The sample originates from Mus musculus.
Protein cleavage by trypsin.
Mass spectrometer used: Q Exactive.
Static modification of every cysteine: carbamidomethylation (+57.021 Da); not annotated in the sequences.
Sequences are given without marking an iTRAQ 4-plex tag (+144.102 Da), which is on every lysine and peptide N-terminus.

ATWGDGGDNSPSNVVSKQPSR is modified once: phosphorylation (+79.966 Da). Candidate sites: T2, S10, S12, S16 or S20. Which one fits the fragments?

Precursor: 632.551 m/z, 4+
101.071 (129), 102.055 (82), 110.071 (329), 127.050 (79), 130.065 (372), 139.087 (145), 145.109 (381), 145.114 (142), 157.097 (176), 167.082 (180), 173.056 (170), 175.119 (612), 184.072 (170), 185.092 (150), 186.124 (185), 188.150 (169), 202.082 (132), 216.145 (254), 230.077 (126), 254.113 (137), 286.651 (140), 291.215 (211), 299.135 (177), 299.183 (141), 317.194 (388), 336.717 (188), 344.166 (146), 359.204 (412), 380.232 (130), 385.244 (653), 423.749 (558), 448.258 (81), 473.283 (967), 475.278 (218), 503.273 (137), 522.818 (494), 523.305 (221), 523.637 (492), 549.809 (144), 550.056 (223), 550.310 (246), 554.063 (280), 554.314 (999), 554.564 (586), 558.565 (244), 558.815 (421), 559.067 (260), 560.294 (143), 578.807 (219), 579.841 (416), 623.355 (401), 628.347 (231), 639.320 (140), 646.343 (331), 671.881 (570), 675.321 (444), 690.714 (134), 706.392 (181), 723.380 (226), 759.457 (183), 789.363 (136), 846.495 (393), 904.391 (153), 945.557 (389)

Ion(s) y11(3+) at 448.258, y10(2+) at 623.355 and y11(2+) at 671.881: match for S10, no match for S12. Localization to S10 is in line with y6(2+) at 423.749, y7(2+) at 473.283 and y11(2+) at 671.881; localization to S16 is not. A modification at S10 accounts for b2 at 317.194, b5 at 675.321 and b8 at 904.391, whereas one at T2 does not. The peptide is ATWGDGGDNS[Phospho]PSNVVSKQPSR; the site is S10.

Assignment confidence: very strong
Assigned peaks: Q immonium (101.071), tag ion (145.109), PS-CO internal (157.097), PS-H2O internal (167.082), GD internal (173.056), y1 (175.119), SN-H2O internal (184.072), PS internal (185.092), a1 (188.150), SN internal (202.082), b1 (216.145), DN internal (230.077), PSN internal (299.135), b2-H2O (299.183), b2 (317.194), y3 (359.204), y5(2+) (380.232), y6(2+) (423.749), y11(3+) (448.258), y7(2+) (473.283), a3 (475.278), b3 (503.273), y8(2+) (522.818), b4 (560.294), y9(2+) (579.841), y10(2+) (623.355), y11(2+) (671.881), b5 (675.321), y12-H3PO4(2+) (706.392), y5 (759.457), b7 (789.363), y6 (846.495), b8 (904.391), y7 (945.557)